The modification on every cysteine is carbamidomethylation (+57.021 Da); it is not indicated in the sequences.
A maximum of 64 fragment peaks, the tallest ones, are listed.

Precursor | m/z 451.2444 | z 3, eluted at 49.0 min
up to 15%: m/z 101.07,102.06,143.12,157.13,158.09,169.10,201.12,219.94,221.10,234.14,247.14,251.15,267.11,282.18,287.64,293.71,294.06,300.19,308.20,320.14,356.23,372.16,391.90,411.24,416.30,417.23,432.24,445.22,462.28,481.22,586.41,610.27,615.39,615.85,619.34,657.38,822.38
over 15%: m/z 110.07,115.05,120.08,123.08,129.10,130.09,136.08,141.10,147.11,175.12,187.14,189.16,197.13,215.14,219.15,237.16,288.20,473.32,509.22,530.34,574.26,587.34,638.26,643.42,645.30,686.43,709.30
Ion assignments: y1 = 175.12, y2 = 288.20, y3 = 530.34, y4 = 643.42, b3 = 372.16, b4 = 509.22, b5 = 638.26, b6 = 709.30, b7 = 822.38, y1-NH3 = 158.09, b4-CH4SO = 445.22, b5-CH4SO = 574.26, b6-CH4SO = 645.30, a2 = 197.13, a4 = 481.22, a5 = 610.27, imm. Q = 101.07, imm. E = 102.06, imm. H = 110.07
Candidate: [Gln->pyro-Glu]-QLM[Oxidation]HEALK[GG]LR - almost certain
Mods: cyclisation to pyroglutamate on the N-terminus, oxidation on M3 and a diglycine remnant of ubiquitin on K8
Molecular formula: C58H98N18O17S
Theoretical neutral mass: 1350.7078 Da
Precursor error: +2.6 ppm
Intensity explained: 43%
Bonds covered: 7 of 9
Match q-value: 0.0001
Order not shown by the fragments: Q1-M3

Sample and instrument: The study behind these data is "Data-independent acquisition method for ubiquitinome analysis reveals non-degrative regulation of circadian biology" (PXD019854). Sample source (organism): Homo sapiens. Proteins were subjected to digestion with trypsin. Run on Q Exactive, fragmented with HCD.